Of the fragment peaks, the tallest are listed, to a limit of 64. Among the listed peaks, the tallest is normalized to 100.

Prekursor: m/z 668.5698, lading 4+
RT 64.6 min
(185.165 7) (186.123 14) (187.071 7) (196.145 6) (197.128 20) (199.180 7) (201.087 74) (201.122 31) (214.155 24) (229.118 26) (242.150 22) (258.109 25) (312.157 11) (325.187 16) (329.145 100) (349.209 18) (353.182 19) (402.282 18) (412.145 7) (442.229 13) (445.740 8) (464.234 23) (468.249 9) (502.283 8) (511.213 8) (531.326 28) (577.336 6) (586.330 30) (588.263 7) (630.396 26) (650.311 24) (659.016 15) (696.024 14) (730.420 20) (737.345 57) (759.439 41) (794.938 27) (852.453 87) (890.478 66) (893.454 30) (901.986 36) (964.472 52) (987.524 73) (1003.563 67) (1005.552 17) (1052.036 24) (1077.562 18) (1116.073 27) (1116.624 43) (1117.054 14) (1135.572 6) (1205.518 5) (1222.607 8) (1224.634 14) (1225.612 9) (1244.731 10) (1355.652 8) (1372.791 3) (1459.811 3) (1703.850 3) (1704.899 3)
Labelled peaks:
mz,ion
201.122,a2
229.118,b2
349.209,y3
464.234,y4
650.311,y5
737.345,y6
964.472,y9
1077.562,y10
1224.634,y11
1355.652,y12
Possible peptides: {"IDASKNEEDEGKMFIGGLSWDTTK": "very likely, 90%"}
Modifications: none
Molecular formula: C115H179N29O42S
Monoisotopic mass: 2670.2483 Da
Bonds covered: 9 of 23
Source protein: Heterogeneous nuclear ribonucleoprotein D (Hnrnpd, G3X9W0)
Position in protein: 68-91
Further peaks fit a co-eluting peptide: AEQLGAEGNVDESQKILMEVEKVR (4+, m/z 668.84): b2 201.087, b3 329.145, y3 402.282, b4 442.229, y4 531.326, y5 630.396, y6 759.439, y7 890.478, y8 1003.563, y10 1244.731, y11 1372.791

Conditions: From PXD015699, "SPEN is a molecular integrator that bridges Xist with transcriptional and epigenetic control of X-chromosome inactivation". Organism of origin: Mus musculus. Conditions of this sample: material: nuclear extract; extract: GFP-trap immunoprecipitate. Peptides were generated by digestion with trypsin. Instrument used: Q Exactive HF-X. Fragmentation used: HCD.